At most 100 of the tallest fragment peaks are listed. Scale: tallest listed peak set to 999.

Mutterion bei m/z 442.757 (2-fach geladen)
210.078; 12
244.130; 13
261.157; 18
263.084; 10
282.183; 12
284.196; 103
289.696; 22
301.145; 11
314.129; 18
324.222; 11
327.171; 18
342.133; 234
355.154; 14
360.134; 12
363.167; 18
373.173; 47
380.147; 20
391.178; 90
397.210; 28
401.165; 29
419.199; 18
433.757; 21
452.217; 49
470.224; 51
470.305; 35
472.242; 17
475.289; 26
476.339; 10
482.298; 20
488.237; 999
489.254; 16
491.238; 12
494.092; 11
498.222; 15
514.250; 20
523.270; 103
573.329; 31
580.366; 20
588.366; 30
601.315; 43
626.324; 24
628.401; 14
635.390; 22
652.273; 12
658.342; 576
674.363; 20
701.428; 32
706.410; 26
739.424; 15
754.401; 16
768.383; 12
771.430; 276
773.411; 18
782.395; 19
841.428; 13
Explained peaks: 391.18 y3, 488.24 y4, 601.32 y5, 658.34 y6, 771.43 y7, 284.20 b3, 244.13 y2-H2O, 373.17 y3-H2O, 470.22 y4-H2O, 754.40 y7-NH3, 433.76 precursor-H2O^2, 397.21 int GLPE
First choice: LLGLPEDK
Match confidence: almost certain, 99%
Theoretical neutral mass: 883.5015 Da
Cleavages seen: 5 of 7
Source protein: Ferrochelatase (hemH, A0A1J7BUK0)
Position in protein: 237-244
Organism: Flavobacterium johnsoniae
Measured neutral mass: 883.499 Da

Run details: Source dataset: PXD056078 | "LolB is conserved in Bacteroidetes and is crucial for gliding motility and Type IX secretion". This one is from Flavobacterium johnsoniae. Proteins were proteolysed with trypsin. Which instrument? timsTOF Pro.